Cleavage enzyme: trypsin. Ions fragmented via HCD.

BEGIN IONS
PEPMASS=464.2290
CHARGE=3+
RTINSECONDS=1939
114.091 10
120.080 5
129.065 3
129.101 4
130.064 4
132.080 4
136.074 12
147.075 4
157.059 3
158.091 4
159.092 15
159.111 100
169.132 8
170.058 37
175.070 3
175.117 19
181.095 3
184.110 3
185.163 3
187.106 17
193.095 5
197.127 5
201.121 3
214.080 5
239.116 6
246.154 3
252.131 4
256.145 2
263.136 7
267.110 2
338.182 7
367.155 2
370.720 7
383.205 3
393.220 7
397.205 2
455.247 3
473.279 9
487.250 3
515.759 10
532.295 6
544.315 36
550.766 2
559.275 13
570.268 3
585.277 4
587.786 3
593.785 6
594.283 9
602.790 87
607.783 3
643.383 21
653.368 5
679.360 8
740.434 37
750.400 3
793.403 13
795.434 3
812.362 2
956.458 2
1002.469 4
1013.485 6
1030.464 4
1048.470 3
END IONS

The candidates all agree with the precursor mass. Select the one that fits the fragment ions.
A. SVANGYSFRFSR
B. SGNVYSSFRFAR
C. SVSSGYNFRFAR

Option C.

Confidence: 99%
Annotation: 120.08 is immonium F, 136.07 is immonium Y, 147.08 is int. SS-CO, 157.06 is int. SS-H2O, 158.09 is y1-NH3, 159.11 is a2, 175.07 is int. SS, 175.12 is y1, 187.11 is b2, 246.15 is y2, 393.22 is y3, 397.21 is y6-NH3 2+, 487.25 is y7 2+, 515.76 is y8 2+, 532.30 is y4-NH3, 550.77 is y9-NH3 2+, 559.28 is y9 2+, 593.79 is y10-H2O 2+, 594.28 is y10-NH3 2+, 602.79 is y10 2+, 679.36 is y5-NH3, 793.40 is y6-NH3, 956.46 is y7-NH3, 1013.49 is y8-NH3